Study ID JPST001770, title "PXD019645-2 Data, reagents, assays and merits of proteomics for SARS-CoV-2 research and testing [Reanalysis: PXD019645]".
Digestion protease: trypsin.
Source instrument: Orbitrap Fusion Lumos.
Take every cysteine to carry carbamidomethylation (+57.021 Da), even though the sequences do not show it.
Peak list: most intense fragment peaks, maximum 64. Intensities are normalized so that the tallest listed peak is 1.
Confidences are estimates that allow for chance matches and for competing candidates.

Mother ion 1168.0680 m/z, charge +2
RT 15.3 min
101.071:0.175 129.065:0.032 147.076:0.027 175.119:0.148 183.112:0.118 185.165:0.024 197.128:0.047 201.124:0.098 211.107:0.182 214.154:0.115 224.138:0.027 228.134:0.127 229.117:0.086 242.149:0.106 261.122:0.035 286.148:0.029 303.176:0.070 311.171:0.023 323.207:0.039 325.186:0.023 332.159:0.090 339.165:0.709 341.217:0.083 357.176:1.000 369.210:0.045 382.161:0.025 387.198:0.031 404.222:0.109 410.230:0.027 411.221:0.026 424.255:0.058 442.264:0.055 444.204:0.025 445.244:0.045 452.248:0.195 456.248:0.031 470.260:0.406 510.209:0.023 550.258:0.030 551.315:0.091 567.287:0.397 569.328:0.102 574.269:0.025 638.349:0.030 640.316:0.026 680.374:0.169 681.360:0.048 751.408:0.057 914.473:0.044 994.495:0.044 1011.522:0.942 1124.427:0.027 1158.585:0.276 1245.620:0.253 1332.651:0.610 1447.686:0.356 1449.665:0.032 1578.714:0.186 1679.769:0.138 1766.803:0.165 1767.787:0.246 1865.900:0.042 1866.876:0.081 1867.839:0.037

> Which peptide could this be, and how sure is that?
- EVQIVSTMDSSFPYAIYTQR, probability 0.99

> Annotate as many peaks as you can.
y1 175.119, y2 303.176, y3 404.222, y4 567.287, y5 680.374, y6 751.408, y7 914.473, y8 1011.522, y9 1158.585, y10 1245.620, y11 1332.651, y12 1447.686, y13 1578.714, y14 1679.769, y15 1766.803, b2 229.117, b3 357.176, b4 470.260, b5 569.328, y2-NH3 286.148, y3-NH3 387.198, y4-NH3 550.258, y8-NH3 994.495, b2-H2O 211.107, b3-H2O 339.165, b4-H2O 452.248, b5-H2O 551.315, b6-H2O 638.349, a2 201.124, a4 442.264, int(QI-CO) 214.154, int(VQ) 228.134, int(QI) 242.149, int(PY) 261.122, int(SFP) 332.159, int(VQI) 341.217, int(PYAI) 445.244, Q immonium 101.071

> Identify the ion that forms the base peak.
The peak at m/z 357.176 comes from b3, that is, the first 3 residues (EVQ), charge 1+.

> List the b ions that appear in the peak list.
b2, b3, b4 and b5.